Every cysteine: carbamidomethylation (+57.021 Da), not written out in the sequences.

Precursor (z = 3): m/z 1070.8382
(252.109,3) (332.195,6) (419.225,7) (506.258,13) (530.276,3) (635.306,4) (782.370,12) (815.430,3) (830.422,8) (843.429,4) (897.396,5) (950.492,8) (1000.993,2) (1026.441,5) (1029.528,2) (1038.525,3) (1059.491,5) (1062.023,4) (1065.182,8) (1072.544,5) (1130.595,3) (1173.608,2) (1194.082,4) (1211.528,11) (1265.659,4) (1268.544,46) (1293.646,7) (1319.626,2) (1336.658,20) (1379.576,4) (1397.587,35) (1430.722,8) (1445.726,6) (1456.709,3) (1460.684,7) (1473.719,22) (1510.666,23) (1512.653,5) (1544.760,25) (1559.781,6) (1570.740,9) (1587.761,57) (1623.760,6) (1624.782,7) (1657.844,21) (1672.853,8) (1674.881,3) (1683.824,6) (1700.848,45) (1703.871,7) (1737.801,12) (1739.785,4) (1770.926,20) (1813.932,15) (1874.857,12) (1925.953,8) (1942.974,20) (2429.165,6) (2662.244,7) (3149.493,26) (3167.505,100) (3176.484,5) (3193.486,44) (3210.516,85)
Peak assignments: 332.195: y4; 419.225: y5; 506.258: y6; 635.306: y7; 782.370: y8; 897.396: y9; 1026.441: y10; 1211.528: y12; 1268.544: y13; 1397.587: y14; 1510.666: y15; 1623.760: y16; 1737.801: y17; 1874.857: y18; 530.276: b4; 830.422: b6; 1072.544: b8; 1173.608: b9; 1336.658: b10; 1473.719: b11; 1587.761: b12; 1700.848: b13; 1813.932: b14; 1942.974: b15; 2429.165: b20; 1379.576: y14-18; 1319.626: b10-17; 1570.740: b12-17; 1683.824: b13-17; 1925.953: b15-17; 1445.726: a11; 1672.853: a13; 3210.516: parent; 252.109: HN internal
Potential peptides: {"MRLEK[Carbamyl]EIETYHNLLEGGQEDFESSGAGK": 0.90}
PTMs: carbamylation on K5
Monoisotopic mass: 3209.4935 Da
Mass error: -0.2 ppm
Cleavages seen: 18 of 27
Protein match: Keratin, type I cytoskeletal 9 (KRT9, P35527)
Precursor neutral mass: 3209.493 Da

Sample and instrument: Organism: Enterobacter cloacae. The sample: strain: ATCC 23355; material: cell lysate; extract: streptavidin enrichment of click-labelled proteins. The protease here was trypsin. Spectra from Q Exactive Plus. Multiply charged fragments may be listed at their singly charged m/z, since the data were charge-deconvoluted.